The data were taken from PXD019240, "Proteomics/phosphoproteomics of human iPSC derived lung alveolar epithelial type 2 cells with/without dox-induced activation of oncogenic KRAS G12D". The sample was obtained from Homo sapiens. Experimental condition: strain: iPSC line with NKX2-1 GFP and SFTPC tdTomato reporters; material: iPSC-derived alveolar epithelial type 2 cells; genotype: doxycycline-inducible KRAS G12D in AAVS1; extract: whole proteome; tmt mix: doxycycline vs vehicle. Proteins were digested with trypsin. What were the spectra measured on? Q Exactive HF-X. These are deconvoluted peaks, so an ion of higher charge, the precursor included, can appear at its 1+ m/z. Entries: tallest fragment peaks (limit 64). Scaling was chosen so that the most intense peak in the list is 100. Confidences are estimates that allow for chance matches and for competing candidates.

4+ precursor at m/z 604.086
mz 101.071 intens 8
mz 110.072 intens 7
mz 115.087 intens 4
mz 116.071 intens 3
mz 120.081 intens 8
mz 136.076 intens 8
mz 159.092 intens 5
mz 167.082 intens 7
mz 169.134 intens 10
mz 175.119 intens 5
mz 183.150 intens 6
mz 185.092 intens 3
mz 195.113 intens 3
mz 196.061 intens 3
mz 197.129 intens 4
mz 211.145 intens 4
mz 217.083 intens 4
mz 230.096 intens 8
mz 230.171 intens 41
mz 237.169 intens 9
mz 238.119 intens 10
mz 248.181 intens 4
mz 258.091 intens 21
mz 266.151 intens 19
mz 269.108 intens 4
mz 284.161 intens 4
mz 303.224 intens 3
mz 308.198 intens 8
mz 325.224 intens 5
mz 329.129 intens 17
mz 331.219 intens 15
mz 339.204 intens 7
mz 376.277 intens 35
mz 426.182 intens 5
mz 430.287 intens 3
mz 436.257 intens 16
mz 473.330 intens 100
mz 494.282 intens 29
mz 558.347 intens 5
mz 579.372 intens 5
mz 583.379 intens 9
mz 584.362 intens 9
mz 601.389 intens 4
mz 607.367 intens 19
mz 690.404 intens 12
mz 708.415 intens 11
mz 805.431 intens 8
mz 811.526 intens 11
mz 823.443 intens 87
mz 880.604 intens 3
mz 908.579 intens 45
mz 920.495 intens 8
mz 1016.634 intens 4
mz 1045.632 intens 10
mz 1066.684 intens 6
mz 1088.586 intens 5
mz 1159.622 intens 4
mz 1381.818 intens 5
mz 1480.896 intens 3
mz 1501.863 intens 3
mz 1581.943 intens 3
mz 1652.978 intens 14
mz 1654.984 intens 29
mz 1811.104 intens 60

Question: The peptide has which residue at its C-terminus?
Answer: K, lysine.

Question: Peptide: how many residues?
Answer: The peptide is 18 residues long.

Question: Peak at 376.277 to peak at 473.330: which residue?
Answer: With a residue mass of 97.053, proline (P) matches the gap of 97.053.

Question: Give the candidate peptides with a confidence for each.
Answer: (+229.16)-TYITDPVSAPC(+57.02)APPLQPK(+229.16)
ID confidence: 99%
Alternatives: none in contention

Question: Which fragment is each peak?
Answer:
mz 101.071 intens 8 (Q immonium)
mz 110.072 intens 7 (unknown)
mz 115.087 intens 4 (unknown)
mz 116.071 intens 3 (unknown)
mz 120.081 intens 8 (unknown)
mz 136.076 intens 8 (Y immonium)
mz 159.092 intens 5 (unknown)
mz 167.082 intens 7 (unknown)
mz 169.134 intens 10 (internal PV-CO)
mz 175.119 intens 5 (unknown)
mz 183.150 intens 6 (internal PL-CO)
mz 185.092 intens 3 (unknown)
mz 195.113 intens 3 (internal PP)
mz 196.061 intens 3 (unknown)
mz 197.129 intens 4 (internal PV)
mz 211.145 intens 4 (internal PL)
mz 217.083 intens 4 (internal TD)
mz 230.096 intens 8 (internal PC(+57.02)-CO)
mz 230.171 intens 41 (intact tag)
mz 237.169 intens 9 (y2++)
mz 238.119 intens 10 (unknown)
mz 248.181 intens 4 (unknown)
mz 258.091 intens 21 (internal PC(+57.02))
mz 266.151 intens 19 (internal APP)
mz 269.108 intens 4 (unknown)
mz 284.161 intens 4 (internal PVS)
mz 303.224 intens 3 (a1)
mz 308.198 intens 8 (internal PPL)
mz 325.224 intens 5 (unknown)
mz 329.129 intens 17 (internal APC(+57.02))
mz 331.219 intens 15 (b1)
mz 339.204 intens 7 (internal PLQ)
mz 376.277 intens 35 (y1)
mz 426.182 intens 5 (internal PC(+57.02)AP)
mz 430.287 intens 3 (unknown)
mz 436.257 intens 16 (internal PPLQ)
mz 473.330 intens 100 (y2)
mz 494.282 intens 29 (b2)
mz 558.347 intens 5 (unknown)
mz 579.372 intens 5 (a3)
mz 583.379 intens 9 (y3-H2O)
mz 584.362 intens 9 (y3-NH3)
mz 601.389 intens 4 (y3)
mz 607.367 intens 19 (b3)
mz 690.404 intens 12 (b4-H2O)
mz 708.415 intens 11 (b4)
mz 805.431 intens 8 (b5-H2O)
mz 811.526 intens 11 (y5)
mz 823.443 intens 87 (b5)
mz 880.604 intens 3 (unknown)
mz 908.579 intens 45 (y6)
mz 920.495 intens 8 (b6)
mz 1016.634 intens 4 (unknown)
mz 1045.632 intens 10 (unknown)
mz 1066.684 intens 6 (unknown)
mz 1088.586 intens 5 (b8-H2O)
mz 1159.622 intens 4 (b9-H2O)
mz 1381.818 intens 5 (unknown)
mz 1480.896 intens 3 (unknown)
mz 1501.863 intens 3 (unknown)
mz 1581.943 intens 3 (unknown)
mz 1652.978 intens 14 (unknown)
mz 1654.984 intens 29 (unknown)
mz 1811.104 intens 60 (unknown)

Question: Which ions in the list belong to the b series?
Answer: b1, b2, b3, b4, b5 and b6.